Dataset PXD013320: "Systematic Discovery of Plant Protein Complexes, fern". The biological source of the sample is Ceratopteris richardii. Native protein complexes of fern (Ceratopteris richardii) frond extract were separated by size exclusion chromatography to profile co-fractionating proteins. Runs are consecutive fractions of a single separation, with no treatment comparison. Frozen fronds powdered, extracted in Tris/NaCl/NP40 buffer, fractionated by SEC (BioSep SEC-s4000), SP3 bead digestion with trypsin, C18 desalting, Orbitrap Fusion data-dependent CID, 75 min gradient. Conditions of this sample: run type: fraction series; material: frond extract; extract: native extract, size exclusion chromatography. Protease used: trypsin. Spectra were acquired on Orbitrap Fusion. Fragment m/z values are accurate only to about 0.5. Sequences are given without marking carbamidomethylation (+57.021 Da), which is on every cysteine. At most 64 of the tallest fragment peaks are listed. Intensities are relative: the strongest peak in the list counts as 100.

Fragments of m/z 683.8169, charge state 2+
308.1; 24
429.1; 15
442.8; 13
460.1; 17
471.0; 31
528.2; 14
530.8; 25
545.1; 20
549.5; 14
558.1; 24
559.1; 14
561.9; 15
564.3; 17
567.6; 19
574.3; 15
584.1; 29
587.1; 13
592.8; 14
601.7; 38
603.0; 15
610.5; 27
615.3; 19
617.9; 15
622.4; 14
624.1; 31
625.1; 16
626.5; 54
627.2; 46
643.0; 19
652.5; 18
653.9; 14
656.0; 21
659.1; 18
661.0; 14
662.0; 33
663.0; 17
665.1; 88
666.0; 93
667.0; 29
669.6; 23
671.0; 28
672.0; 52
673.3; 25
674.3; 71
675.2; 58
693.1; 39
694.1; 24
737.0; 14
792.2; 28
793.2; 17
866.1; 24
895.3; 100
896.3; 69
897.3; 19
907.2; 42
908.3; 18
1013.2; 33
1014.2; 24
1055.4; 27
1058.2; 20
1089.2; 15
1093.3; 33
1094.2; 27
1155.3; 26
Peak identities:
- b4, 460.1
- y4, 564.3
- b6-H2O, 656.0
- y5, 693.1
- y6, 792.2
- y6 iso1, 793.2
- y7, 907.2
- y7 iso1, 908.3
- y9, 1093.3
- y9 iso1, 1094.2
Likeliest peptide: WSDADVEEFIR (confidence 90%)
Modifications: none | Precursor mass error: -0.6 ppm | Matched intensity: 14% | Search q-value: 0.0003 | Neutral mass: 1365.619 Da